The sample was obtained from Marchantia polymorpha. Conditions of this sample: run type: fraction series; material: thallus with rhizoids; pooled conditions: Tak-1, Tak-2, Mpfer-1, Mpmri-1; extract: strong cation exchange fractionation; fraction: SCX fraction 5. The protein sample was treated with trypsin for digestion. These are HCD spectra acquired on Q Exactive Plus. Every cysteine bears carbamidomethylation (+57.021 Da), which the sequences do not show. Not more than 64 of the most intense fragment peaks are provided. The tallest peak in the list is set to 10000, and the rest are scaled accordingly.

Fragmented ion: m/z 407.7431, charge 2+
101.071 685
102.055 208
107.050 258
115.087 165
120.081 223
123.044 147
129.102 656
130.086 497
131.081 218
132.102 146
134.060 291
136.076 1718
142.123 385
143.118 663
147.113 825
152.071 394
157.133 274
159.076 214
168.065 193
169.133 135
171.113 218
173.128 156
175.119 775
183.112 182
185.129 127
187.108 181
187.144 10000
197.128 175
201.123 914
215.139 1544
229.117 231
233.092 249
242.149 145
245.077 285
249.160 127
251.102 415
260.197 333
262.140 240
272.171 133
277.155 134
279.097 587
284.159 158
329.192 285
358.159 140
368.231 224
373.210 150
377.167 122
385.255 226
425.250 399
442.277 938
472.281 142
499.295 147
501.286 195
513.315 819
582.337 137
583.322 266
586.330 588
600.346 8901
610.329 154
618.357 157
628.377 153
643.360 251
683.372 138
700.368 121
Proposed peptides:
  TISAGPLR: 0.99
Modifications: none; Molecular formula: C35H63N11O11; Calculated monoisotopic mass: 813.4709 Da; Precursor error: +1.0 ppm; Intensity explained: 66%; Bond coverage: 5 of 7; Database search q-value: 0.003
Marked peaks:
131.081  internal SA-CO
159.076  internal SA
173.128  internal IS-CO
175.119  y(1)
183.112  internal IS-H2O
187.144  a(2)
197.128  b(2)-H2O
201.123  internal IS
215.139  b(2)
284.159  b(3)-H2O
368.231  y(3)-NH3
373.210  b(4)
385.255  y(3)
425.250  y(4)-NH3
442.277  y(4)
513.315  y(5)
582.337  y(6)-H2O
583.322  y(6)-NH3
600.346  y(6)